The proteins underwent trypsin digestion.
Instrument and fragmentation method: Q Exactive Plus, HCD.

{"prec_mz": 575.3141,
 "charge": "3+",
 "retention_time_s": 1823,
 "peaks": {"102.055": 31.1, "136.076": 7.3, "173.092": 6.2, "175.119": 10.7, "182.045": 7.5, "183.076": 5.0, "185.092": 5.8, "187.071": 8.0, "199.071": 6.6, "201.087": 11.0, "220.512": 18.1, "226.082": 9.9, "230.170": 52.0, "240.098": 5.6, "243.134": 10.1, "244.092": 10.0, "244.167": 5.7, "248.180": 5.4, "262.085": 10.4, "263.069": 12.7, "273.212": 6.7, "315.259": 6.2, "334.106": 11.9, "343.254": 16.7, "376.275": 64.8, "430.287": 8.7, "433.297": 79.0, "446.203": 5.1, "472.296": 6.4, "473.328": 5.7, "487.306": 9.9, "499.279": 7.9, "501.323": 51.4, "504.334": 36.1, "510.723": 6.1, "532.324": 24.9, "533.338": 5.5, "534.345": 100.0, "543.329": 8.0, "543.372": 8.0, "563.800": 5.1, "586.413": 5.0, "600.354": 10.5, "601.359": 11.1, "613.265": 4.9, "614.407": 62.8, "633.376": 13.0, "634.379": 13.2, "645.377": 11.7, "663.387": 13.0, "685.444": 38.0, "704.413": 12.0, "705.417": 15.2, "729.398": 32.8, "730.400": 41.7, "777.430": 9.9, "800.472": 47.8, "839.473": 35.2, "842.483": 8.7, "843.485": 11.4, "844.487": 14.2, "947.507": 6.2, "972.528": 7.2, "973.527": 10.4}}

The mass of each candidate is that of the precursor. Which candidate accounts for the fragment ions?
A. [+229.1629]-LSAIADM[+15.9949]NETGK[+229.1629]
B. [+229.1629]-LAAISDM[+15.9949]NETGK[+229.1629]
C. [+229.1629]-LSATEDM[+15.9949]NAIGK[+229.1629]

A, peptide [+229.1629]-LSAIADM[+15.9949]NETGK[+229.1629]. Matched fragment ions of the b and y series: 12 for A, 9 for B and 5 for C.

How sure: 99%
Fragment annotation: 534.345: y3; 433.297: y2; 376.275: y1; 614.407: b4; 230.170: intact tag; 501.323: b3; 800.472: b6; 685.444: b5; 102.055: imm(E); 343.254: b1; 663.387: y4; 263.069: int. DM[+15.9949]; 334.106: int. ADM[+15.9949]; 645.377: y4-H2O; 262.085: int. M[+15.9949]N; 244.092: int. NE; 226.082: int. NE-H2O; 777.430: y5; 430.287: b2; 187.071: int. AD; 315.259: a1; 947.507: b7; 473.328: a3; 586.413: a4